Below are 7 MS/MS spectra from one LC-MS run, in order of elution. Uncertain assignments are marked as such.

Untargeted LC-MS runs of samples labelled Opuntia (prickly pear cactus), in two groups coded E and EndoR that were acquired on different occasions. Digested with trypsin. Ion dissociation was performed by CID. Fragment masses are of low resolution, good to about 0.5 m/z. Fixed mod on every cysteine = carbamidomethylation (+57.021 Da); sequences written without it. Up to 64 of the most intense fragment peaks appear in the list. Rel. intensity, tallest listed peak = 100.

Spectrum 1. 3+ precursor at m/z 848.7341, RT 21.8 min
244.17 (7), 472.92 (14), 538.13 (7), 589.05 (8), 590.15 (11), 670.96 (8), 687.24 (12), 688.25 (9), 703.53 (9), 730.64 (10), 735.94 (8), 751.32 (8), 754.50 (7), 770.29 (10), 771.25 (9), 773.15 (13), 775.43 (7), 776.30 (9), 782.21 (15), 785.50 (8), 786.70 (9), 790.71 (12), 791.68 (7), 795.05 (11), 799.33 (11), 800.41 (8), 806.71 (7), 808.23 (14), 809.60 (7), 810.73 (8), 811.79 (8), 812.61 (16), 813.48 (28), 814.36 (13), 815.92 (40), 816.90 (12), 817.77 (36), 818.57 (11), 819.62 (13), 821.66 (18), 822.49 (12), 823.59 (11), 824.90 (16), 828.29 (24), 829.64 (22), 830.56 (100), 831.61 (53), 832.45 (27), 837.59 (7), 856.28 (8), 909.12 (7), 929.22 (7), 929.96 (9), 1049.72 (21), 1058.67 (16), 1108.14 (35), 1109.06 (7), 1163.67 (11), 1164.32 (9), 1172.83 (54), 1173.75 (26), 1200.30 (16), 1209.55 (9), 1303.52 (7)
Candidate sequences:
- TVEVEEEEEPKEGDEKPEGEKK 0.90
Monoisotopic mass: 2543.1763 Da
Bonds covered: 6 of 21
Residues whose order the peaks leave open: T1-V2, P10-D14, E15-P17, E18-K22
Labelled peaks: 472.92 [y8++], 590.15 [y5+], 687.24 [b6+ or y6+], 735.94 [y13++], 782.21 [y20+++], 1058.67 [y18++], 1108.14 [y19++], 1163.67 [y20-H2O++], 1172.83 [y20++]

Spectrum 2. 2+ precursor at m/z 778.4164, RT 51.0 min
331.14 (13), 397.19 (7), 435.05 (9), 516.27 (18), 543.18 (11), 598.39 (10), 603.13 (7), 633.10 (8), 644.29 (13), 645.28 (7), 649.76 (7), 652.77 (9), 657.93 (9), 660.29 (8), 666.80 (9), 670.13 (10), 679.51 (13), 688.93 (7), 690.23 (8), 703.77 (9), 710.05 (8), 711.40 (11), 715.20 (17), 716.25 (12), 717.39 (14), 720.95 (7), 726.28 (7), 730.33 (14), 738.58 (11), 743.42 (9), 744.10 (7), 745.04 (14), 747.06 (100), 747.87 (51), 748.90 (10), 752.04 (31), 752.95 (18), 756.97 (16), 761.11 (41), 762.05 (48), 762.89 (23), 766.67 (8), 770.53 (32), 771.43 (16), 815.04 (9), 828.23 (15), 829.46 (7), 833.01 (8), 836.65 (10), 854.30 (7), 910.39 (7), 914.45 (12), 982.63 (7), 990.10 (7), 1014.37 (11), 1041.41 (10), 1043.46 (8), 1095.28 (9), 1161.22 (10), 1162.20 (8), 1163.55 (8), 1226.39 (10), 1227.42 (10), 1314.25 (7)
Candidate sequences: unidentified

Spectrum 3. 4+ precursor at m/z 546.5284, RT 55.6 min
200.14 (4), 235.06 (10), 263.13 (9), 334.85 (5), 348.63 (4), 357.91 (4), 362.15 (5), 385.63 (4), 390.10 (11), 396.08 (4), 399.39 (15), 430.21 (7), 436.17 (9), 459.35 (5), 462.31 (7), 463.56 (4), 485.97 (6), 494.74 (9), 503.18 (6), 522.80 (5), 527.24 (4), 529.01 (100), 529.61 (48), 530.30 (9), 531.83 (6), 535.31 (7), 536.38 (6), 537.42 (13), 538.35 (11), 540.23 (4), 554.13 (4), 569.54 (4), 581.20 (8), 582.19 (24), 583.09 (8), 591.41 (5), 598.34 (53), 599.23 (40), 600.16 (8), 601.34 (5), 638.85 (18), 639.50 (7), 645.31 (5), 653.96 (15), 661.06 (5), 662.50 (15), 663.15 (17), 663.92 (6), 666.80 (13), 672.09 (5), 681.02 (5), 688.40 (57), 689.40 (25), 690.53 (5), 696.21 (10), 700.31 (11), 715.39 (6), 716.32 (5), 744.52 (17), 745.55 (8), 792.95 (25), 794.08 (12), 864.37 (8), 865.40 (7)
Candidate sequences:
- QNLGWPYEPFHVPEDVKK 0.90
Monoisotopic mass: 2182.0847 Da
Bonds covered: 5 of 17
Residues whose order the peaks leave open: Q1-W5, P9-V12, P13-K18
Labelled peaks: 399.39 [y10+++], 529.01 [y13+++], 582.19 [b5-NH3+], 583.09 [b5-NH3+ M+1], 598.34 [y10++], 653.96 [y11-H2O++], 663.15 [y11++], 696.21 [b6+], 715.39 [y6+], 744.52 [y12++], 792.95 [y13++]

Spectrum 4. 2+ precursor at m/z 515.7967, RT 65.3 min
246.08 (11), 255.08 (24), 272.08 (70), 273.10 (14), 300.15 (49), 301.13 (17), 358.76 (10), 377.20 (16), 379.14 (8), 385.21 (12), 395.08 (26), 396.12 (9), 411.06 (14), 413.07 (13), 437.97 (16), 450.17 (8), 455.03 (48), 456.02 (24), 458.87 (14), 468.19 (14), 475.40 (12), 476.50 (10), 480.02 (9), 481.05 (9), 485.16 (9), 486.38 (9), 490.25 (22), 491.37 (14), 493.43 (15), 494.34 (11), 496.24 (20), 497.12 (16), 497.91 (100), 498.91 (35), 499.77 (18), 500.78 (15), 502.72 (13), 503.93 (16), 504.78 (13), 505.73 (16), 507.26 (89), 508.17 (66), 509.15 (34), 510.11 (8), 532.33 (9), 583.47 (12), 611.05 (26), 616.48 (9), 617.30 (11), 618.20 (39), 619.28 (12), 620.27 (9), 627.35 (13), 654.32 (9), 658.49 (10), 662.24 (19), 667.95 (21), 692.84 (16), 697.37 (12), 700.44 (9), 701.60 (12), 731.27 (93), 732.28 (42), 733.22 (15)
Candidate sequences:
- WIIQLMAR 0.70
Labelled peaks: 246.08 [y2+], 272.08 [a2+], 300.15 [b2+], 377.20 [y3+], 385.21 [a3+], 490.25 [y4+], 618.20 [y5+], 619.28 [y5+ M+1], 654.32 [b5+], 731.27 [y6+], 732.28 [y6+ M+1]

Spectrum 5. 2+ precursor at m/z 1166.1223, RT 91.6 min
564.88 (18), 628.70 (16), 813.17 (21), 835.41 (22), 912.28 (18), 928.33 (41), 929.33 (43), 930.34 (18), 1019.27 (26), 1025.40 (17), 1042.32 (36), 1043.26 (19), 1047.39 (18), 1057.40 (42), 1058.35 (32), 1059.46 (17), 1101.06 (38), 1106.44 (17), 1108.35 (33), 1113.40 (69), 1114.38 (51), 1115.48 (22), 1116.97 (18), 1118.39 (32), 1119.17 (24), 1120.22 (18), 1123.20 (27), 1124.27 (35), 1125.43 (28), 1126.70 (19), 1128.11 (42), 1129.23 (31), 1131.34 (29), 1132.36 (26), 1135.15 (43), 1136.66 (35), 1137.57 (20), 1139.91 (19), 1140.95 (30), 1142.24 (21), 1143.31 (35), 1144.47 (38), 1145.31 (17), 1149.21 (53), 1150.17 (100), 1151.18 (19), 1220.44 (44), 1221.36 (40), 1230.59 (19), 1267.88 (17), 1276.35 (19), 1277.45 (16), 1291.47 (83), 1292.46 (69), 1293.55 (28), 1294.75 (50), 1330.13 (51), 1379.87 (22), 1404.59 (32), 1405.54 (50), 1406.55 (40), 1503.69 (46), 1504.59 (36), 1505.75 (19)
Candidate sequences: none found

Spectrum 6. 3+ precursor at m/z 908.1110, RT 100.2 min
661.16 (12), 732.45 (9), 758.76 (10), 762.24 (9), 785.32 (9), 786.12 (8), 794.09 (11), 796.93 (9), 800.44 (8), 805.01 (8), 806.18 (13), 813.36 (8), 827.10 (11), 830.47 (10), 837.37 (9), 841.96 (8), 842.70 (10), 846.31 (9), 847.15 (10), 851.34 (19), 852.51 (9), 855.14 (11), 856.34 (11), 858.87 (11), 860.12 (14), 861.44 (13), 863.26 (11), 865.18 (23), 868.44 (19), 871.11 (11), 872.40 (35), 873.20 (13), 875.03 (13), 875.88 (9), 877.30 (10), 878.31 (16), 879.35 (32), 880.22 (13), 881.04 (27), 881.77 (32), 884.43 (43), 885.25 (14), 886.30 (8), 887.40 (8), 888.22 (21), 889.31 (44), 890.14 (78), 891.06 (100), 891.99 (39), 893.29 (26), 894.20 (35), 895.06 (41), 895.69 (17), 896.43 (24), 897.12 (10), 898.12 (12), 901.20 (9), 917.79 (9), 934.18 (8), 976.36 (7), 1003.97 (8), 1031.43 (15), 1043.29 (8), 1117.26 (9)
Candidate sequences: no confident match

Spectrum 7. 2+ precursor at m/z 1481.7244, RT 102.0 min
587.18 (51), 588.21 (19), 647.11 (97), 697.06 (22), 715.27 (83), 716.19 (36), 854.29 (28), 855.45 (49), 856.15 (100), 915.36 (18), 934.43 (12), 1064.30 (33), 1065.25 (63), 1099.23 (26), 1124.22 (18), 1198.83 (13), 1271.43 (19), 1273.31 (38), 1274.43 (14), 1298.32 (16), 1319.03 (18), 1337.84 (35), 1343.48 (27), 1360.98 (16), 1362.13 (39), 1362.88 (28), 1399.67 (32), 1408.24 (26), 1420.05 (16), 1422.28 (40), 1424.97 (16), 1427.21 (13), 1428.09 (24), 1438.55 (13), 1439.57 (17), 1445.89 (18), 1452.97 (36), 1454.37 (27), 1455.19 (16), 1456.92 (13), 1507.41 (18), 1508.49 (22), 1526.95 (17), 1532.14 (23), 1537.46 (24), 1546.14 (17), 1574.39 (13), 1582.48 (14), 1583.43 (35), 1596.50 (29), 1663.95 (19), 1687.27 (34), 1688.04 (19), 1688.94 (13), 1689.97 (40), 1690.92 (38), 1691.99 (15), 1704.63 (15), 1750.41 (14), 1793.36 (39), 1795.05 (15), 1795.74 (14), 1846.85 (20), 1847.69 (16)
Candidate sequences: no reliable match